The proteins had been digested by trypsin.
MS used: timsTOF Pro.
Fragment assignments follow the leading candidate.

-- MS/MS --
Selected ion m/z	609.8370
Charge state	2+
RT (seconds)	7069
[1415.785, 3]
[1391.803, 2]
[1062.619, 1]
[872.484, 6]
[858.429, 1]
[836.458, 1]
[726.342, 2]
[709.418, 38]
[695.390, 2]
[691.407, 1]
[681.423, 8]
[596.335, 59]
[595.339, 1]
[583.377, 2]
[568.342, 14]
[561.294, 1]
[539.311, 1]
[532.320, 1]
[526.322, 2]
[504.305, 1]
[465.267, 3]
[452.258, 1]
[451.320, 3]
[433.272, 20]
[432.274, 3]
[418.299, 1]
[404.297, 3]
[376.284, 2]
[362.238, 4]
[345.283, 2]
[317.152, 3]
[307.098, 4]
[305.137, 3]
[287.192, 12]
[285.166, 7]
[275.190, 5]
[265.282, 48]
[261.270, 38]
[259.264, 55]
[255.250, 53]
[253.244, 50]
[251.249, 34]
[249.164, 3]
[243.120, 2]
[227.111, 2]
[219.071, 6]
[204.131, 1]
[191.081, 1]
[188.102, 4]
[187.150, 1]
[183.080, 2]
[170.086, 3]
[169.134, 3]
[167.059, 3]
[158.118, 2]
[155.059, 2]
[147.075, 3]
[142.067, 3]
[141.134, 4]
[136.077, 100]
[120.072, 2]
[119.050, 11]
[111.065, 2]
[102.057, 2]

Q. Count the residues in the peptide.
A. It contains 8 residues.

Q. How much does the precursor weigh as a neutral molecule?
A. 1217.659 Da, calculated as (m/z − 1.00728) × 2.

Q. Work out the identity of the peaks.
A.
362.238  b_1+ +[TMTpro]-G
433.272  b_2+ +A
596.335  b_3+ +Y
709.418  b_4+ +I
872.484  b_5+ +Y
691.407  b_4-H2O+
568.342  a_3+
681.423  a_4+
136.077  imm. Y

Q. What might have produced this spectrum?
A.
1) [TMTpro]-GAYIYNTL: 0.90

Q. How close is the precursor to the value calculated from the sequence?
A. Error -1.8 ppm vs. calculated m/z 609.8381.